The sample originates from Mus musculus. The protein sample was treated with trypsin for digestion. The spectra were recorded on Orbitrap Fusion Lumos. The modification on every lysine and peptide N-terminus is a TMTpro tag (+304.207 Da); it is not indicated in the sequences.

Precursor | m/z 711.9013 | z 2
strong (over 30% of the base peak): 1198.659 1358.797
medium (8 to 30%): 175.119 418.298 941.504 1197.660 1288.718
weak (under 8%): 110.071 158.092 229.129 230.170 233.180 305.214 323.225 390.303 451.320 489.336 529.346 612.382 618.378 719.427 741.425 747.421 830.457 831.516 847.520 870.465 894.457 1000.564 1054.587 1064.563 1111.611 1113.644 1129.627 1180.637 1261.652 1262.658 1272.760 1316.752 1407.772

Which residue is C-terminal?
Arginine, R.

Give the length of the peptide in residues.
The peptide has 10 residues.

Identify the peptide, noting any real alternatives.
LAEEM(ox)LGLAR, probability 99%

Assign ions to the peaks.
175.12 is y1, 529.35 is y5, 418.30 is b1, 489.34 is b2, 618.38 is b3, 747.42 is b4, 894.46 is b5, 1064.56 is b7, 158.09 is y1-NH3, 229.13 is y2-NH3, 612.38 is y6-CH4SO, 741.43 is y7-CH4SO, 870.47 is y8-CH4SO, 941.50 is y9-CH4SO, 830.46 is b5-CH4SO, 1000.56 is b7-CH4SO, 1113.64 is b8-CH4SO, 390.30 is a1, 719.43 is a4, 305.21 is cleaved tag

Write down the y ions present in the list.
y1 and y5.

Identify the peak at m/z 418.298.
The peak at m/z 418.298 is the ion b1, which here means the first residue (L), charge 1+.

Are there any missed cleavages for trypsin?
Count: 0.

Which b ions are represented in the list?
b1, b2, b3, b4, b5 and b7.